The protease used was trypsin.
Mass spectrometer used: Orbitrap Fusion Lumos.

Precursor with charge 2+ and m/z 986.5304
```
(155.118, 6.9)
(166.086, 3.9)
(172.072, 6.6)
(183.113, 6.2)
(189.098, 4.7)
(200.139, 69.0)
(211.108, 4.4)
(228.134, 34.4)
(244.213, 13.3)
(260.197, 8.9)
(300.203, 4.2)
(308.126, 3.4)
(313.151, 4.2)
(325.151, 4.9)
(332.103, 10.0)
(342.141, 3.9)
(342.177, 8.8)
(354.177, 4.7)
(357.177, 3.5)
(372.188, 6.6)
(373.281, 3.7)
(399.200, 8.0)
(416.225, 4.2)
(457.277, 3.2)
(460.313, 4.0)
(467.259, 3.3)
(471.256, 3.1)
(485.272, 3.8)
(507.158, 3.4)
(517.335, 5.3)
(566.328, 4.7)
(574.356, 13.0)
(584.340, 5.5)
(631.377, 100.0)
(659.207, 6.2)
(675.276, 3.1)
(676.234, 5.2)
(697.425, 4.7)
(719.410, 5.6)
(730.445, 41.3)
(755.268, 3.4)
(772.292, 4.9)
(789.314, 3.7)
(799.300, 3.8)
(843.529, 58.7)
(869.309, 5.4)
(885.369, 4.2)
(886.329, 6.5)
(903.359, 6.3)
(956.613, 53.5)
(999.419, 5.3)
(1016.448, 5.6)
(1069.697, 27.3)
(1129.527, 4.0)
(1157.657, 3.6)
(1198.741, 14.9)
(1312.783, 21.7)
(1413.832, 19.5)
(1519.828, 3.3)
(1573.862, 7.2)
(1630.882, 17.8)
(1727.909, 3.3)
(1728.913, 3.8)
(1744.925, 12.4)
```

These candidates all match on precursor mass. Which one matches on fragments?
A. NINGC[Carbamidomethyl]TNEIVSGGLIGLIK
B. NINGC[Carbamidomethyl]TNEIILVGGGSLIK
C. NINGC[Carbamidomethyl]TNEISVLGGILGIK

Best fit: B
Ion types: b and y; matched: 15 for A, 22 for B and 14 for C.

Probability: 0.99
Peak annotations: internal NG (172.072), a2 (200.139), b2-NH3 (211.108), b2 (228.134), y2 (260.197), b3-NH3 (325.151), internal NGC[Carbamidomethyl] (332.103), b3 (342.177), internal NEI (357.177), y3 (373.281), b4 (399.200), y4 (460.313), y5 (517.335), y6 (574.356), y7 (631.377), y8 (730.445), y9 (843.529), b8-NH3 (886.329), b8 (903.359), y10 (956.613), b9-NH3 (999.419), b9 (1016.448), y11 (1069.697), b10 (1129.527), y12 (1198.741), y13 (1312.783), y14 (1413.832), y15 (1573.862), y16 (1630.882), y17-NH3 (1727.909), y17-NH3+i (1728.913), y17 (1744.925)